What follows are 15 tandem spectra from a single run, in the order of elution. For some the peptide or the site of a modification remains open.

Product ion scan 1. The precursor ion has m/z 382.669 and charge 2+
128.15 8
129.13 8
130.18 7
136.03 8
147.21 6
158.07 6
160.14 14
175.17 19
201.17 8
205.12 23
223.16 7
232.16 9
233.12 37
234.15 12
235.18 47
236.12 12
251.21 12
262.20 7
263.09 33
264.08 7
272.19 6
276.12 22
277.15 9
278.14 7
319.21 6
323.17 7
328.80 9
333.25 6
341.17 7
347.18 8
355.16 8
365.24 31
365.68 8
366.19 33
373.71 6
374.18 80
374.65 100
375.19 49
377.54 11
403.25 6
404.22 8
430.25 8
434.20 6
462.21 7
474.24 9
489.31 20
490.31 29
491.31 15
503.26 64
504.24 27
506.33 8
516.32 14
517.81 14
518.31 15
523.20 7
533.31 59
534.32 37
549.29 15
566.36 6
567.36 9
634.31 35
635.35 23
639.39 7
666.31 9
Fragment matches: none made
Top hit: no reliable match

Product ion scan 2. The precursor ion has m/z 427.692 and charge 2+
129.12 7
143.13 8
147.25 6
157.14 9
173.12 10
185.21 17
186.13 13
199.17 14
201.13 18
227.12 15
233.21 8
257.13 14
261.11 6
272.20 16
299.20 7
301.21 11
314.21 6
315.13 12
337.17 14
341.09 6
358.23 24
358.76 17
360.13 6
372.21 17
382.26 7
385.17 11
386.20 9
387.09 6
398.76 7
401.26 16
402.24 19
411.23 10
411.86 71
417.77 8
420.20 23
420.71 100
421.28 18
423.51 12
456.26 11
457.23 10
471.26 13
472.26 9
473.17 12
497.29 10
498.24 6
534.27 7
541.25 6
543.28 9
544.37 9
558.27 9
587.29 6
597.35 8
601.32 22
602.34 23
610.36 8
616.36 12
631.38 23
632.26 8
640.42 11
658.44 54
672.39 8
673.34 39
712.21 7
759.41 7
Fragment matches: none made
Top hit: no reliable match

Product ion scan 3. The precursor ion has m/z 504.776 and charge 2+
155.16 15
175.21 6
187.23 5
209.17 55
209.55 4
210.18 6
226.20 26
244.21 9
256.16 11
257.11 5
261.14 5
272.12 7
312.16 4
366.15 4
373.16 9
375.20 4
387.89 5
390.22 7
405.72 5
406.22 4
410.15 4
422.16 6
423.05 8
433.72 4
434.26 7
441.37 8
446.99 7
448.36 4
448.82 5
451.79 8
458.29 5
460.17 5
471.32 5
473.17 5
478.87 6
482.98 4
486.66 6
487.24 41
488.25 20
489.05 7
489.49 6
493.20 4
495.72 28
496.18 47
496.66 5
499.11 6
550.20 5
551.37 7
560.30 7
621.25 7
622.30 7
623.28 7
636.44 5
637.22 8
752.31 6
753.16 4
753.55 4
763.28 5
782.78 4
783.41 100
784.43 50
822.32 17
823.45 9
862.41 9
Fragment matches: none made
Top hit: unassigned

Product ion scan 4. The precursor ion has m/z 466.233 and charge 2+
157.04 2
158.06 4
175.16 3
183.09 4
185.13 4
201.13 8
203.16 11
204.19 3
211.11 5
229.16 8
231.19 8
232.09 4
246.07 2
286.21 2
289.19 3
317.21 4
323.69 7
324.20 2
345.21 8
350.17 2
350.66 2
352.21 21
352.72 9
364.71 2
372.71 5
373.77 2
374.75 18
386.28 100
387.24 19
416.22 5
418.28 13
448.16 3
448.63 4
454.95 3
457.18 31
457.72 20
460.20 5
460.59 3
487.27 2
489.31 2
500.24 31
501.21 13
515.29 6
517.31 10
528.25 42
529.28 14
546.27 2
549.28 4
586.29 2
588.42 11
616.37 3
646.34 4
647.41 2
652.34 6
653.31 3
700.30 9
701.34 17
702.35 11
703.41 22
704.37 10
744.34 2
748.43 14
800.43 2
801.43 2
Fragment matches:
175.16 → y1 +R
289.19 → y2 +N
386.28 → y3 +P
549.28 → y4 +Y
646.34 → y5 +P
703.41 → y6 +G
352.21 → y6(2+)
229.16 → b2 +EV
286.21 → b3 +G
546.27 → b5 +PY
158.06 → y1-17
211.11 → b2-18
528.25 → b5-18
201.13 → a2
457.18 → precursor-18(2+)
387.24 → y3 isotope
529.28 → b5-18 isotope
704.37 → y6 isotope
Top hit: EVGPYPNR
Estimated probability: 95%
Runners-up: -
Calculated monoisotopic mass: 930.4559 Da
Matched intensity: 50%
Source protein: EF-hand domain-containing protein (AB1Y20_013672, A0AB34IHZ3)
Residues the ladder does not order: E1-V2

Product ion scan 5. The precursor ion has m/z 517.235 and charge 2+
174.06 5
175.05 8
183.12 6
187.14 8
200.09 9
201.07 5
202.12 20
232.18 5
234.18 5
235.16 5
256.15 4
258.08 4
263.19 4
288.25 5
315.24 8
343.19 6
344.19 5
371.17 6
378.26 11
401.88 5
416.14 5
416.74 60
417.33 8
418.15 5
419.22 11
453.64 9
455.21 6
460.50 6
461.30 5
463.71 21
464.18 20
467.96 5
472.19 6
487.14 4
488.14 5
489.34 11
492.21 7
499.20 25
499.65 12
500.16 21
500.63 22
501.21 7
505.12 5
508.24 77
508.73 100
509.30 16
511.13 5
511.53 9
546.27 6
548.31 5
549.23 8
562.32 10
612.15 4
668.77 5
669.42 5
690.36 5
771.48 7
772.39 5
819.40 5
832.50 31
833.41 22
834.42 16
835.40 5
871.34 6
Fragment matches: none made
Top hit: no peptide assigned

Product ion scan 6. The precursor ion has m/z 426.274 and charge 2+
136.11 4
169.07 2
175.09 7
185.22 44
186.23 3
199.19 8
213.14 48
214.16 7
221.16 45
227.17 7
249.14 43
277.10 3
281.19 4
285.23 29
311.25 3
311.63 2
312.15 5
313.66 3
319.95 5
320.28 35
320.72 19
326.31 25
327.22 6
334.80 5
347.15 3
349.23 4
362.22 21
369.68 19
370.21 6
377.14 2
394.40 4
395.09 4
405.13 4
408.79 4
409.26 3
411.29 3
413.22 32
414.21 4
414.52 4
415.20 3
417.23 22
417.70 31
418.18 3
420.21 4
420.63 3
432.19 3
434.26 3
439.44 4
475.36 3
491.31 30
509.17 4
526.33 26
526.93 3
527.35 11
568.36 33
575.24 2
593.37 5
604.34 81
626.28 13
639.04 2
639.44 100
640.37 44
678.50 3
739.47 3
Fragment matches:
175.09 → y1 +R
312.15 → y2 +H
413.22 → y3 +T
526.33 → y4 +L
639.44 → y5 +L
320.28 → y5(2+)
369.68 → y6(2+) +V
213.14 → b2 +IV
326.31 → b3 +L
439.44 → b4 +L
185.22 → a2
411.29 → a4
417.70 → precursor-18(2+)
414.21 → y3 isotope
640.37 → y5 isotope
Top hit: IVLLTHR
Estimated probability: 95%
Runners-up: -
Calculated monoisotopic mass: 850.5389 Da
Matched intensity: 46%
Source protein: 5'-nucleotidase (AB1Y20_008254, A0AB34IWM6)
Residues the ladder does not order: none

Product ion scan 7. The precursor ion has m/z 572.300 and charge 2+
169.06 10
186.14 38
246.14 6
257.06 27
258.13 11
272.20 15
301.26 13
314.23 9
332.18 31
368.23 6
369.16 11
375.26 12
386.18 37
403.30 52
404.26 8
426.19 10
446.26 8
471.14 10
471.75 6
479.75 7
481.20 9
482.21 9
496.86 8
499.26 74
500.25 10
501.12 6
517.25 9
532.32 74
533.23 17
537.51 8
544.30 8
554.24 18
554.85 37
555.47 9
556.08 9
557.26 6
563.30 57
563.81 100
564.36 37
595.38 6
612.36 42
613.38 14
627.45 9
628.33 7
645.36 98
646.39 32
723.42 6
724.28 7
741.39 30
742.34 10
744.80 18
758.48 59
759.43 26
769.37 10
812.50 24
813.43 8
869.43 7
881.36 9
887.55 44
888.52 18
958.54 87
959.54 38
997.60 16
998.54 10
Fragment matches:
332.18 → y3 +GQK
403.30 → y4 +A
532.32 → y5 +E
645.36 → y6 +L
758.48 → y7 +I
887.55 → y8 +E
958.54 → y9 +A
479.75 → y9(2+)
186.14 → b2 +GQ
257.06 → b3 +A
386.18 → b4 +E
499.26 → b5 +I
612.36 → b6 +L
741.39 → b7 +E
812.50 → b8 +A
869.43 → b9 +G
997.60 → b10 +Q
314.23 → y3-18
169.06 → b2-17
368.23 → b4-18
369.16 → b4-17
481.20 → b5-18
595.38 → b6-17
723.42 → b7-18
724.28 → b7-17
563.30 → precursor-18(2+)
404.26 → y4 isotope
500.25 → b5 isotope
533.23 → y5 isotope
613.38 → b6 isotope
646.39 → y6 isotope
742.34 → b7 isotope
759.43 → y7 isotope
813.43 → b8 isotope
888.52 → y8 isotope
959.54 → y9 isotope
998.54 → b10 isotope
Top hit: GQAEILEAGQK
Estimated probability: 99%
Runners-up: -
Calculated monoisotopic mass: 1142.5932 Da
Matched intensity: 72%
Source protein: Uncharacterized protein (AB1Y20_021392, A0AB34JLY6)
Residues the ladder does not order: G1-Q2

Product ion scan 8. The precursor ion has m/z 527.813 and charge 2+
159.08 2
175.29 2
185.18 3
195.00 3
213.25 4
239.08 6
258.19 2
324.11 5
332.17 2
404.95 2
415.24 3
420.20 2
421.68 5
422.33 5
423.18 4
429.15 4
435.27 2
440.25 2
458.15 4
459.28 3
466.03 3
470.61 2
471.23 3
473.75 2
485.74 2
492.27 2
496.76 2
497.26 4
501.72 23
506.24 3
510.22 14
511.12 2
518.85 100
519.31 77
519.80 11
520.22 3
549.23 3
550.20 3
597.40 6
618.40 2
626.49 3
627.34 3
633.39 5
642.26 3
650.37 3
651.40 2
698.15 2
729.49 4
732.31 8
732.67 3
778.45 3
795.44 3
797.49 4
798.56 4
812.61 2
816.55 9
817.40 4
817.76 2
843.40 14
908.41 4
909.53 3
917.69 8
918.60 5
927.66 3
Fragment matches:
729.49 → y7
816.55 → y8 +S
239.08 → b2 +HT
795.44 → b8
798.56 → y8-18
518.85 → precursor-18(2+)
817.40 → y8 isotope
Top hit: HTSTLIAALK
Estimated probability: 70%
Runners-up: -

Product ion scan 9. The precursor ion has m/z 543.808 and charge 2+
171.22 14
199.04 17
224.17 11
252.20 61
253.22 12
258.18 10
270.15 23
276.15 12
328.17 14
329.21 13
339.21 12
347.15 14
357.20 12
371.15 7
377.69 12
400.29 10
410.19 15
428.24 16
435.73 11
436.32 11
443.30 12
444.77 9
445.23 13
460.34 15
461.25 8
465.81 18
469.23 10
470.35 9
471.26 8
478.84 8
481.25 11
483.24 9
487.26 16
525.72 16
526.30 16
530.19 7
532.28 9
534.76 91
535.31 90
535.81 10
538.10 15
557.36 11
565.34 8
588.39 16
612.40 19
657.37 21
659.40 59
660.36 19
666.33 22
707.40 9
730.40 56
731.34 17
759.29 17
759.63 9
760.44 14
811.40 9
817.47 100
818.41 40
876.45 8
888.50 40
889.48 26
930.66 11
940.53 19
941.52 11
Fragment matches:
347.15 → y3 +EAK
588.39 → y5 +LK
659.40 → y6 +A
371.15 → b3 +QLE
428.24 → b4 +G
612.40 → b6 +AL
940.53 → b9 +KEA
224.17 → b2-18
410.19 → b4-18
481.25 → b5-18
400.29 → a4
534.76 → precursor-18(2+)
660.36 → y6 isotope
Top hit: QLEGALKEAK
Estimated probability: 70%
Runners-up: LKDAEELLR [10%]

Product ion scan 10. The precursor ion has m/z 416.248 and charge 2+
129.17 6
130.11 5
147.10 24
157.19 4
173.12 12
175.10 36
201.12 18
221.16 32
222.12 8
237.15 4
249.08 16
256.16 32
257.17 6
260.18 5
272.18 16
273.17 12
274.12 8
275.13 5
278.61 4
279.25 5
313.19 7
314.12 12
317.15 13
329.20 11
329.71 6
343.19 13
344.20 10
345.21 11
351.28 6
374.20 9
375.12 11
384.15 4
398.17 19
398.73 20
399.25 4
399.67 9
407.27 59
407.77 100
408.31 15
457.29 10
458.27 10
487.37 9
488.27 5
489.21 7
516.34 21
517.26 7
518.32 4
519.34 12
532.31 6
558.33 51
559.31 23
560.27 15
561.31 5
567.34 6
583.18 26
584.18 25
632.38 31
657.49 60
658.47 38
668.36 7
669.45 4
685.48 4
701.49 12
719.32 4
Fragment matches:
260.18 → y2 +LK
487.37 → y4 +NI
558.33 → y5 +A
657.49 → y6 +V
329.20 → y6(2+)
175.10 → b2 +SS
345.21 → b4 +VA
685.48 → b7 +NIL
129.17 → y1-18
157.19 → b2-18
256.16 → b3-18
668.36 → b7-17
147.10 → y1 or a2
407.27 → precursor-18(2+)
559.31 → y5 isotope
Top hit: SSVANILK
Estimated probability: 65%
Runners-up: -

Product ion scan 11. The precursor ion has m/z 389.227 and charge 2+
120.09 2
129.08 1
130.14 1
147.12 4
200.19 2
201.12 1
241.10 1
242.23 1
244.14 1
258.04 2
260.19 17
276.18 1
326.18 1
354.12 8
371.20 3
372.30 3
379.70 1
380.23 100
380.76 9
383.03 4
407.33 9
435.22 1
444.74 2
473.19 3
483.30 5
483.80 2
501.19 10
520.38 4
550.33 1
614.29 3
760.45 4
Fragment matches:
147.12 → y1 +K
407.33 → y3 +LF
520.38 → y4 +L
371.20 → b4
614.29 → b6-17
380.23 → precursor-18(2+)
120.09 → imm(F)
Top hit: GAELLFK
Estimated probability: 75%
Runners-up: -

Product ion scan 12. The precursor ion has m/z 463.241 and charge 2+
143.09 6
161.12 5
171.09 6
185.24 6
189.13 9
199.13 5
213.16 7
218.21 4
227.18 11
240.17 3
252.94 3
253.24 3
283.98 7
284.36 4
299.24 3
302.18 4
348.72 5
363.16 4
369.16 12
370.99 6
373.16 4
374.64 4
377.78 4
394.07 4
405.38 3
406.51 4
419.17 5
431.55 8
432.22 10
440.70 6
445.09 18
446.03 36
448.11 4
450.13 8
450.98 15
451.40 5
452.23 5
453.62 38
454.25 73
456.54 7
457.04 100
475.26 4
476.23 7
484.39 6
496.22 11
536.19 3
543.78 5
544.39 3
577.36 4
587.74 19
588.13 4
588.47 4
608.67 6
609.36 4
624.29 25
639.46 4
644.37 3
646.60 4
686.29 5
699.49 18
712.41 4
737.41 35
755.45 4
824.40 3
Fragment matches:
218.21 → y2 +AK
496.22 → y4 +FM
624.29 → y5 +Q
737.41 → y6 +I
369.16 → y6(2+)
824.40 → y7 +S
189.13 → b2 +TS
302.18 → b3 +I
577.36 → b5 +QF
171.09 → b2-18
161.12 → a2
454.25 → precursor-18(2+)
Top hit: TSIQFMAK
Estimated probability: 90%
Runners-up: -
Calculated monoisotopic mass: 924.4739 Da
Matched intensity: 29%
Residues the ladder does not order: A7-K8

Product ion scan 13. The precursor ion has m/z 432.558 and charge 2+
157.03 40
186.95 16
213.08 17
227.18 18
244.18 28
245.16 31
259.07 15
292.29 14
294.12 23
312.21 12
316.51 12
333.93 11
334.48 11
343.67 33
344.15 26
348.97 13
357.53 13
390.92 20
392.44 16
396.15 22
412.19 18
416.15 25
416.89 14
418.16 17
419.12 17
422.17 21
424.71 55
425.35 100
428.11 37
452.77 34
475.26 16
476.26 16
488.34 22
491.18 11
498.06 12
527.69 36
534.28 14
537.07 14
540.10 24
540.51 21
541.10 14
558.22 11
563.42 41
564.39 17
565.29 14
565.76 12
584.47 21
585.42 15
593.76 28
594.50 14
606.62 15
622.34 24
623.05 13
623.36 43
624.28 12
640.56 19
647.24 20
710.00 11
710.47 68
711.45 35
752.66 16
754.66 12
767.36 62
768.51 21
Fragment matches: none made
Top hit: no reliable match

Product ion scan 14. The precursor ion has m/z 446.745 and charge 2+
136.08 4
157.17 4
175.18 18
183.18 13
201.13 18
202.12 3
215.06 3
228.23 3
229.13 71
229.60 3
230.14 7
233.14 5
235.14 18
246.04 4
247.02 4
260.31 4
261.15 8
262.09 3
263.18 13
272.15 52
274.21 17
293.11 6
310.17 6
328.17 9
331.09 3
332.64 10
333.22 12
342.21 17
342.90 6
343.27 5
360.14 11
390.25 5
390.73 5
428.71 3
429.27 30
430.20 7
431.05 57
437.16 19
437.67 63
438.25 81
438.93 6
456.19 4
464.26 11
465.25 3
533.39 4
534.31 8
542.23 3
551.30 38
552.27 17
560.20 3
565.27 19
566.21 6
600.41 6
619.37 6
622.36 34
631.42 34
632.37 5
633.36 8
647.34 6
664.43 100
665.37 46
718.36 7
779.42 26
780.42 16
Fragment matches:
175.18 → y1 +R
274.21 → y2 +V
437.16 → y3 +Y
551.30 → y4 +N
664.43 → y5 +L
332.64 → y5(2+)
779.42 → y6 +D
390.25 → y6(2+)
229.13 → b2 +ID
342.21 → b3 +L
456.19 → b4 +N
619.37 → b5 +Y
718.36 → b6 +V
157.17 → y1-18
534.31 → y4-17
647.34 → y5-17
201.13 → a2
437.67 → precursor-18(2+)
136.08 → imm(Y)
552.27 → y4 isotope
665.37 → y5 isotope
780.42 → y6 isotope
Top hit: IDLNYVR
Estimated probability: 90%
Runners-up: -
Calculated monoisotopic mass: 891.4814 Da
Matched intensity: 50%
Source protein: phenylalanine--tRNA ligase (AB1Y20_001327, A0AB34KAJ1)
Residues the ladder does not order: none

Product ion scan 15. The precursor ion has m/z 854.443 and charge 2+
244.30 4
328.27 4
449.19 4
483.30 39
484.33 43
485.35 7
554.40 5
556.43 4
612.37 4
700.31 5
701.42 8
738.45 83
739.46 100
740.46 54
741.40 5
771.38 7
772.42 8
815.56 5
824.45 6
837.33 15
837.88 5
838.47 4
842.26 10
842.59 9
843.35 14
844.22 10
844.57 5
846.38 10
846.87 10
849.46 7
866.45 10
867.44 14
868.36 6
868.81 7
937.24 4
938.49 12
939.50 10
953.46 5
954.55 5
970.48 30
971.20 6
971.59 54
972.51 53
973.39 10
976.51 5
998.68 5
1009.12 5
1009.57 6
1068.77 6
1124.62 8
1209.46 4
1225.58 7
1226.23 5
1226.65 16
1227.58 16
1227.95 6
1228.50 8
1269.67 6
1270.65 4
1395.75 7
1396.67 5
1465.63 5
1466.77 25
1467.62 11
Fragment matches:
738.45 → y6
866.45 → y7 +Q
1465.63 → y13
842.59 → b8
970.48 → b9 +Q
849.46 → y7-17
824.45 → b8-18
846.38 → precursor-17(2+)
Top hit: ELEAQLASQQAHARR
Estimated probability: 35%
Runners-up: -

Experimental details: Sample origin: Prymnesium parvum. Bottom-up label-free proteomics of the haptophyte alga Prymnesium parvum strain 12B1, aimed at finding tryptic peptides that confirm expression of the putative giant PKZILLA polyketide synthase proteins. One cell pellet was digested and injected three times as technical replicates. The peptides come from proteins digested with trypsin. Precursors were fragmented using CID; instrument: Orbitrap Fusion. Fragment masses are of low resolution, good to about 0.5 m/z.